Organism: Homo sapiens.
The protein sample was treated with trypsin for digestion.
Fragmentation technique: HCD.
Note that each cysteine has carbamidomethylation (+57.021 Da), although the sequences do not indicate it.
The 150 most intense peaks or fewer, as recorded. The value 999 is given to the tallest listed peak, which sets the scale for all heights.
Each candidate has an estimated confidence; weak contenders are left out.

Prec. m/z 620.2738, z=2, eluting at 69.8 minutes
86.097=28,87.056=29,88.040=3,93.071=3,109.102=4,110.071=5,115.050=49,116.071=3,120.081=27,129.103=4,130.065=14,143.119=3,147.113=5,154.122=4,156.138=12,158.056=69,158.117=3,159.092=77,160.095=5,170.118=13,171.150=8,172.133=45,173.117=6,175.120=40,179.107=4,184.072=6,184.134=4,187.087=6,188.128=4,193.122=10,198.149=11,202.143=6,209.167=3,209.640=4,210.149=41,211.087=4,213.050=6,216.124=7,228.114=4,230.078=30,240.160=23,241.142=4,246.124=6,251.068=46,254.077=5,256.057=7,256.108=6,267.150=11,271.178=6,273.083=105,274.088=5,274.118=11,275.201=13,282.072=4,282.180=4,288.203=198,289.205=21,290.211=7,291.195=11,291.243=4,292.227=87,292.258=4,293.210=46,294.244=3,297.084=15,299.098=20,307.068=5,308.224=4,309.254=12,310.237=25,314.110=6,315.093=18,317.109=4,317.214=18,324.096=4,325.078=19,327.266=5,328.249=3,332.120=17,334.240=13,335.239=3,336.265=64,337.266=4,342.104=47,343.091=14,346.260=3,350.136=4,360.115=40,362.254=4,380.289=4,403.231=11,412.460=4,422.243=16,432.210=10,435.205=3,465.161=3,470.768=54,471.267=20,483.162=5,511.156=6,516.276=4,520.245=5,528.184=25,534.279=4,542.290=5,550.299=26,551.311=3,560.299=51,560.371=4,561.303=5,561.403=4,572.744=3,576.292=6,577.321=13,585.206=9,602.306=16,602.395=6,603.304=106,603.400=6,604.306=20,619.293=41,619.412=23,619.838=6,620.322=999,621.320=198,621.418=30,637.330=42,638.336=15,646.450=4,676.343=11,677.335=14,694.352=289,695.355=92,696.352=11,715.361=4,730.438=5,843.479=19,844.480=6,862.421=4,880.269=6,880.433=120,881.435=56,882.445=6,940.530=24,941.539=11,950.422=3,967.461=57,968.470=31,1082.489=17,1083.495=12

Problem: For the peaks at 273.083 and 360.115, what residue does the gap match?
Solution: The distance between the peaks is 87.032, which fits the residue mass of serine (S), 87.032.

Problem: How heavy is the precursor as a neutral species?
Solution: Neutral mass: 1238.533 Da; formula: (m/z − 1.00728) × 2.

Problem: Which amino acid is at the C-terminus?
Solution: Arginine (R).

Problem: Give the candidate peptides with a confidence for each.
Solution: [Carbamyl]-NDSWGSFDLR, probability 99%

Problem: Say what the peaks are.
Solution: imm. L/I (86.097), imm. N (87.056), imm. D (88.040), imm. F (120.081), b1 (158.056), imm. W (159.092), imm. W isotope (160.095), y1 (175.120), internal SW-CO (246.124), b2-NH3 (256.057), internal SW-H2O (256.108), y2-NH3 (271.178), b2 (273.083), b2 isotope (274.088), internal SW (274.118), y2 (288.203), y2 isotope (289.205), y2 2nd isotope (290.211), a3 (332.120), b3-H2O (342.104), b3-NH3 (343.091), internal SFD (350.136), b3 (360.115), y3 (403.231), y7-NH3²⁺ (432.210), b4-H2O (528.184), y4 (550.299), b5-H2O (585.206), y5 (637.330), y5 isotope (638.336), y6-H2O (676.343), y6 (694.352), y6 isotope (695.355), y7-H2O (862.421), y7 (880.433), y7 isotope (881.435), y7 2nd isotope (882.445), y8 (967.461), y8 isotope (968.470), y9 (1082.489), y9 isotope (1083.495)

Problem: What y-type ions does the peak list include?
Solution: y1, y2, y3, y4, y5, y6, y7, y8 and y9.

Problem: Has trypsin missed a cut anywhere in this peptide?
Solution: Zero.

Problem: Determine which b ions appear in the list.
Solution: b1, b2 and b3.